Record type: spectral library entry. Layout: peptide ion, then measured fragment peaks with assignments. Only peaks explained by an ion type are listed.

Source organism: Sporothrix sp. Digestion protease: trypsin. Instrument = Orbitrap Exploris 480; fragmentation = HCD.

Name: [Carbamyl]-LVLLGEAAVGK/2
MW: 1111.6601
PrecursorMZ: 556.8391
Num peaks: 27
129.102 539 a1
130.086 24 y1-17
147.113 50 y1
157.097 754 b1
185.165 169 internal VL-28
186.124 36 y2-18
199.180 76 internal LL-28
204.134 225 y2
213.160 129 internal VL
227.176 36 internal LL
228.171 66 a2
242.151 26 internal AAV
256.166 999 b2
258.109 93 internal GEA
300.158 23 internal LGE
303.203 179 y3
326.246 33 internal VLL
329.145 168 internal GEAA
369.250 335 b3
371.190 25 internal LGEA
374.239 94 y4
445.277 84 y5
482.335 35 b4
574.319 51 y6
631.341 594 y7
744.425 343 y8
857.510 260 y9
Assignment confidence: 0.90